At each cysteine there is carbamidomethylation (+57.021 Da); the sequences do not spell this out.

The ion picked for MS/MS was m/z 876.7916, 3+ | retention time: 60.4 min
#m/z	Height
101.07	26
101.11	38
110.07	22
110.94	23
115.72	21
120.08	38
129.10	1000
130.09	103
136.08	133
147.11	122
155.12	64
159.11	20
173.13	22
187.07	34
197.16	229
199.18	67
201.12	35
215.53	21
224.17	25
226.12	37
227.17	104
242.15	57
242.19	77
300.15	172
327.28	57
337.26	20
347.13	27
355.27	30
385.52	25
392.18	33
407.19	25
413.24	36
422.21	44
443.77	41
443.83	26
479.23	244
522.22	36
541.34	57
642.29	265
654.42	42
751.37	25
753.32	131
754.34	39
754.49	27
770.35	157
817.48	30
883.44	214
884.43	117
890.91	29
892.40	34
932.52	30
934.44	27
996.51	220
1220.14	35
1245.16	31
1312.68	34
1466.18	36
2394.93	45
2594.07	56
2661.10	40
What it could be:
#1 KIIADIYDKDAADSIIIQYGGSMK (confident)
Molecular formula: C117H190N28O38S | Precursor error: +0.5 ppm | Explained intensity: 76% | Cleavages seen: 13 of 23 | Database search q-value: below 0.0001 | Measured neutral mass: 2627.353 Da | Order not shown by the fragments: K1-I2, A4-D5, K9-I15, G21-M23
Peaks accounted for: y1 147.11 | y4 422.21 | y5 479.23 | y6 642.29 | y7 770.35 | y8 883.44 | y9 996.51 | b2 242.19 | b3 355.27 | b5 541.34 | b6 654.42 | b7 817.48 | b8 932.52 | y1-H2O 129.10 | y1-NH3 130.09 | y7-NH3 753.32 | b2-H2O 224.17 | b3-H2O 337.26 | b14-H2O^2+ 751.37 | a1 101.11 | a3 327.28 | int. SI-CO 173.13 | int. AD 187.07 | int. II-CO 199.18 | int. SI 201.12 | int. II 227.17 | int. IQ 242.15 | int. IAD 300.15 | int. DIY 392.18 | int. IIAD 413.24 | int. YDKD 522.22 | imm Q 101.07 | imm Y 136.08

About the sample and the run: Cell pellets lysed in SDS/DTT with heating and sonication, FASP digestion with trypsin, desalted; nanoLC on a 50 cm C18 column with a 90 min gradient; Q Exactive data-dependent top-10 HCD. Recorded for this sample: material: cell pellet. Protease used: trypsin. Acquisition instrument: Q Exactive.